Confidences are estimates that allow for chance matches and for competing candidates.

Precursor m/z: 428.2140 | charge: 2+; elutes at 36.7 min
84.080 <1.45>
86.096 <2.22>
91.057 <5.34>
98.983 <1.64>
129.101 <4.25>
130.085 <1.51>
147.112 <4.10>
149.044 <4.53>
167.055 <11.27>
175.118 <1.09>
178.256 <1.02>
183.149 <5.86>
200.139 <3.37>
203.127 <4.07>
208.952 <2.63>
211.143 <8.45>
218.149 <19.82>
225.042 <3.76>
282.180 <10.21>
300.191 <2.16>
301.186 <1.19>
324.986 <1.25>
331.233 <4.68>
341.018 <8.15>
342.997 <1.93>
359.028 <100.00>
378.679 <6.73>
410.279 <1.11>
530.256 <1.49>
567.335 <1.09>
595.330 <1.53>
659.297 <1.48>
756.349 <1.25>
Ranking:
1. VPEGGDGPK, probability 90%
Elemental formula: C36H58N10O14; Calculated monoisotopic mass: 854.4134 Da; Backbone bonds with an ion: 5 of 8
Ions assigned:
378.679,y8++
129.101,y1-H2O
147.112,y1
130.085,y1-NH3
530.256,y6
659.297,y7
84.080,K-NH3 immonium
756.349,y8
301.186,y3

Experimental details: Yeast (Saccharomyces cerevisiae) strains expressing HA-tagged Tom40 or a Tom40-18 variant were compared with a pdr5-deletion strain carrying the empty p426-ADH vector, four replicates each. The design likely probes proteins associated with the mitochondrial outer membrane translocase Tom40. Experimental condition: organism: Saccharomyces cerevisiae. Enzymatic digestion was performed using trypsin. Fragmentation technique: HCD.